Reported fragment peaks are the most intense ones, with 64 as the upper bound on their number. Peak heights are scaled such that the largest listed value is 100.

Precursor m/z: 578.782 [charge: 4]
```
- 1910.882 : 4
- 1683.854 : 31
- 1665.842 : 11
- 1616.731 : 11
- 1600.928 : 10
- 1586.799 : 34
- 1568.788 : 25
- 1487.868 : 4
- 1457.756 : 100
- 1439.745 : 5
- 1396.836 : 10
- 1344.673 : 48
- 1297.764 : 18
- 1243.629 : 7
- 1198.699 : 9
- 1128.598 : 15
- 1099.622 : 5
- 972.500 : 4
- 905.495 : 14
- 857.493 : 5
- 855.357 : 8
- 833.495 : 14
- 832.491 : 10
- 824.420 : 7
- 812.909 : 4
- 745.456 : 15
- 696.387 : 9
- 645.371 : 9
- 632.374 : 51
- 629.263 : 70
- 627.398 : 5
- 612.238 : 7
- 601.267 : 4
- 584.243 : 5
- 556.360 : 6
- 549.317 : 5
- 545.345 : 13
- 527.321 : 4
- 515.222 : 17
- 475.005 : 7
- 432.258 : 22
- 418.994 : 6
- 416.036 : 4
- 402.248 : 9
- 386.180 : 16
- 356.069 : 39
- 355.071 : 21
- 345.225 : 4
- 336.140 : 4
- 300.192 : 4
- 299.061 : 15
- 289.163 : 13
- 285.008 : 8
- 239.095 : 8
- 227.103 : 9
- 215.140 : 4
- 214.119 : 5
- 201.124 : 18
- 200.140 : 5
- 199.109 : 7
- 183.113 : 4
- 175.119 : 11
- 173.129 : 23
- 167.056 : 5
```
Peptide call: RNDENPEITDRFEFFIGGR
P(correct): 0.99
Modifications: none
Chemical formula: C101H150N30O33
Matched intensity: 54%
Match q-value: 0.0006
Residues the ladder does not order: R1-D3, F12-E13
Peaks accounted for:
mz,ion
175.119,y1
289.163,y3
402.248,y4
549.317,y5
696.387,y6
972.500,y8
1128.598,y9
1243.629,y10
1344.673,y11
1457.756,y12
1586.799,y13
1683.854,y14
386.180,b3
515.222,b4
629.263,b5
855.357,b7
1616.731,b13
1910.882,b15
1439.745,y12-H2O
1568.788,y13-H2O
1665.842,y14-H2O
612.238,b5-NH3
601.267,a5
199.109,internal-PE-CO
215.140,internal-IT
227.103,internal-PE

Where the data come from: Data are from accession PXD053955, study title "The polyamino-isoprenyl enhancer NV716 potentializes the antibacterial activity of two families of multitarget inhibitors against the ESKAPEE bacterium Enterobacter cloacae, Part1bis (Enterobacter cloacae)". Taxonomy: Enterobacter cloacae. Experimental condition: strain: ATCC 23355; material: cell lysate; extract: streptavidin enrichment of click-labelled proteins. Proteolysis was carried out with trypsin. MS instrument: Q Exactive Plus. Fragments with a clear isotope pattern were recalculated as singly charged ions.